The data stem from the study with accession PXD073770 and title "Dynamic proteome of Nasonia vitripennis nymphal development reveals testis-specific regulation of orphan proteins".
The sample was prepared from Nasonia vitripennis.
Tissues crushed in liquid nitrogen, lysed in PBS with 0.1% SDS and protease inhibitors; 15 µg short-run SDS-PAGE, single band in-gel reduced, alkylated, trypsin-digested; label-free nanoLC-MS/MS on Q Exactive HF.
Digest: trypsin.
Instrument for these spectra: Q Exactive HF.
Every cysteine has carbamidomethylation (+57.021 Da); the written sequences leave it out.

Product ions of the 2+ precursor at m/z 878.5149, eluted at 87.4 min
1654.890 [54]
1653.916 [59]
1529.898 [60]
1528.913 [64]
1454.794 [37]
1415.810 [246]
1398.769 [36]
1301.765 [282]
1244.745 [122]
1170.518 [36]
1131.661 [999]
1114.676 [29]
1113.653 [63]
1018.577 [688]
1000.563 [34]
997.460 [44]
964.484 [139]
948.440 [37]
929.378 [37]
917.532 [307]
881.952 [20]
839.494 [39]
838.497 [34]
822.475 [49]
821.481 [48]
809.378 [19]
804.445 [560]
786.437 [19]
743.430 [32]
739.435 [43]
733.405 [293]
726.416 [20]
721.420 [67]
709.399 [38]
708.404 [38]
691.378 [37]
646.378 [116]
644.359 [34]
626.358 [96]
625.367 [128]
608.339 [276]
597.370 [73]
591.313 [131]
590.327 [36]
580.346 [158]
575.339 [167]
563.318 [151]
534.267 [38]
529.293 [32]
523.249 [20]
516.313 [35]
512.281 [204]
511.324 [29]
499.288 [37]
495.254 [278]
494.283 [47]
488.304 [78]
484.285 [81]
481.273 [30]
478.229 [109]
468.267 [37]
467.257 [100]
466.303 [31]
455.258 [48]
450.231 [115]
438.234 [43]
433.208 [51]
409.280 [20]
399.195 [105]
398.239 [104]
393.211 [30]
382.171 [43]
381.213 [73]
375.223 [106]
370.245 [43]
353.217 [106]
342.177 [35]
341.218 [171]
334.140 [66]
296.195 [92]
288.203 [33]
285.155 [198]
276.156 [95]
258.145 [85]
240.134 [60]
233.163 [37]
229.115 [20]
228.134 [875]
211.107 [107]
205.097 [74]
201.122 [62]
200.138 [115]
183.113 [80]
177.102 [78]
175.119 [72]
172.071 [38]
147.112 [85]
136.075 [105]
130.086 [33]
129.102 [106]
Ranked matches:
1. INLNGILTIASASLVEK | almost certain, 99%
Modified residues: none | Molecular formula: C78H138N20O25 | Calculated monoisotopic mass: 1755.0142 Da | Error: +0.6 ppm | Bonds covered: 15 of 16 | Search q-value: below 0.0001 | Precursor neutral mass: 1755.015 Da
Identified fragments:
129.10  y1-H2O
130.09  y1-NH3
147.11  y1
172.07  int. NG
183.11  int. SL-H2O
200.14  a2
201.12  int. SL
211.11  b2-NH3
228.13  b2
258.15  y2-H2O
276.16  y2
285.16  int. LNG
341.22  b3
342.18  int. NLN
375.22  y3
398.24  int. LNGI
399.20  int. NLNG
438.23  b4-NH3
455.26  b4
484.29  a5
488.30  y4
495.25  b5-NH3
512.28  b5
575.34  y5
597.37  a6
608.34  b6-NH3
625.37  b6
646.38  y6
708.40  y14²⁺
721.42  b7-NH3
733.41  y7
786.44  y8-H2O
804.45  y8
821.48  b8-H2O
822.48  b8-NH3
839.49  b8
917.53  y9
1000.56  y10-H2O
1018.58  y10
1113.65  y11-H2O
1131.66  y11
1244.75  y12
1301.77  y13
1398.77  y14-NH3
1415.81  y14